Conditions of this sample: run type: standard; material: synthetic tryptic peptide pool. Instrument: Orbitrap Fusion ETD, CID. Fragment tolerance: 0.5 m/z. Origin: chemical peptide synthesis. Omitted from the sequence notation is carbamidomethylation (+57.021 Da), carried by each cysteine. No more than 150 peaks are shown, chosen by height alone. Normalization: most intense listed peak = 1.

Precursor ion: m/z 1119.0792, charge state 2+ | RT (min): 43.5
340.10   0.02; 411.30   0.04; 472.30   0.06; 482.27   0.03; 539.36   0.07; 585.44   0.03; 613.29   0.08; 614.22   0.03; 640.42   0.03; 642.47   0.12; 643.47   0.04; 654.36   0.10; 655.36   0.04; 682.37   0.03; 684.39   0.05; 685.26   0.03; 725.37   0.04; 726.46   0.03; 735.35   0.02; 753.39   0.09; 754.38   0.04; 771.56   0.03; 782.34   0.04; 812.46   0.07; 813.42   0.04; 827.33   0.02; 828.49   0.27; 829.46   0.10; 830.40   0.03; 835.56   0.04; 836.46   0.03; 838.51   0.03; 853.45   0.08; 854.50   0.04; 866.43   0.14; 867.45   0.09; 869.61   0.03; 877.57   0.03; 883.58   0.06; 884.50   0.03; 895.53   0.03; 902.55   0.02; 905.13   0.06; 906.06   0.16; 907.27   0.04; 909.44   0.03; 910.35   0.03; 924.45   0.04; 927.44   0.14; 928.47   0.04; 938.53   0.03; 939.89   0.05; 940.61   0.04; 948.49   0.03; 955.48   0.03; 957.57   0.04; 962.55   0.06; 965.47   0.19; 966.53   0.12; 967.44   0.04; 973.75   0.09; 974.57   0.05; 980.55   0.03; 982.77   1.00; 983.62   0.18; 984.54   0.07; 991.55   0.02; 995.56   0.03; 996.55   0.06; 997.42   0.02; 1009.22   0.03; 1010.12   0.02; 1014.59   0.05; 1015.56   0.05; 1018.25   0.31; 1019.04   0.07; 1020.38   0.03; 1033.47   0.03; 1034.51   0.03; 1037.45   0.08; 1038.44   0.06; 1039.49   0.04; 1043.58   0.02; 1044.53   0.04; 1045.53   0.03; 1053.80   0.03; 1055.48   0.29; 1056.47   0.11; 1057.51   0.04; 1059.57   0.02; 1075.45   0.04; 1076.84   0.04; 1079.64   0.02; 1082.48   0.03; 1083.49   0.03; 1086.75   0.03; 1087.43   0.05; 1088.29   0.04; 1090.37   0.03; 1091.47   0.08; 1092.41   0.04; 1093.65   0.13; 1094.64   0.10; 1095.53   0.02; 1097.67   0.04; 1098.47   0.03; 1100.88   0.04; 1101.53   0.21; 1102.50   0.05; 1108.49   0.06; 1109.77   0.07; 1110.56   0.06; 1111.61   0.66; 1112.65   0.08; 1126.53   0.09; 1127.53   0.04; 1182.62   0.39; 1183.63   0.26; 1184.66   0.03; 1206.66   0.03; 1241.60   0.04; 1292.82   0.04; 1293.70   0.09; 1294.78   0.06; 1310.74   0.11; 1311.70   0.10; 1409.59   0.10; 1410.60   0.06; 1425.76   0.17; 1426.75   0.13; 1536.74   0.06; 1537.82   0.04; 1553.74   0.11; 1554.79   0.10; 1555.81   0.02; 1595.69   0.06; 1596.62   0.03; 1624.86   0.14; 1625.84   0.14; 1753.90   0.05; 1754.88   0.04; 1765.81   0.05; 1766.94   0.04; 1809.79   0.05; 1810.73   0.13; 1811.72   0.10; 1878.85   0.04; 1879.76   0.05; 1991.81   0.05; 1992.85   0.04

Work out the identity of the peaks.
* 472.30 = y4
* 585.44 = y5 +L
* 642.47 = y6 +G
* 771.56 = y7 +E
* 828.49 = y8 +G
* 957.57 = y9 +E
* 1014.59 = y10 +G
* 1111.61 = y11 +P
* 1182.62 = y12 +A
* 1310.74 = y13 +Q
* 1425.76 = y14 +D
* 1553.74 = y15 +Q
* 1624.86 = y16 +A
* 1753.90 = y17 +E
* 982.77 = y19++ +PL
* 1018.25 = y20++ +A
* 613.29 = b6
* 684.39 = b7 +A
* 812.46 = b8 +Q
* 927.44 = b9 +D
* 1055.48 = b10 +Q
* 1126.53 = b11 +A
* 1409.59 = b14 +PGE
* 1595.69 = b16 +GE
* 1765.81 = b18 +GL
* 1878.85 = b19 +L
* 753.39 = y7-H2O
* 940.61 = y9-NH3
* 996.55 = y10-H2O
* 1093.65 = y11-H2O
* 1292.82 = y13-H2O
* 1293.70 = y13-NH3
* 1536.74 = y15-NH3
* 973.75 = y19-H2O++
* 909.44 = b9-H2O
* 1037.45 = b10-H2O
* 1108.49 = b11-H2O
* 614.22 = b6 13C
* 643.47 = y6 13C
* 685.26 = b7 13C
* 813.42 = b8 13C
* 829.46 = y8 13C
* 928.47 = b9 13C
* 997.42 = y10-H2O 13C
* 1056.47 = b10 13C
* 1112.65 = y11 13C
* 1127.53 = b11 13C
* 1183.63 = y12 13C
* 1294.78 = y13-NH3 13C
* 1311.70 = y13 13C
* 1410.60 = b14 13C
* 1426.75 = y14 13C
* 1537.82 = y15-NH3 13C
* 1554.79 = y15 13C
* 1596.62 = b16 13C
* 1625.84 = y16 13C
* 1754.88 = y17 13C
* 1766.94 = b18 13C
* 1879.76 = b19 13C

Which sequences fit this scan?
MAAPLEAQDQAPGEGEGLLIVK
Est. probability: 99%

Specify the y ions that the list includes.
y4, y5, y6, y7, y8, y9, y10, y11, y12, y13, y14, y15, y16, y17, y19 and y20.

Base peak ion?
What appears at m/z 982.77 is y19++, namely the last 19 residues (PLEAQDQAPGEGEGLLIVK), charge 2+.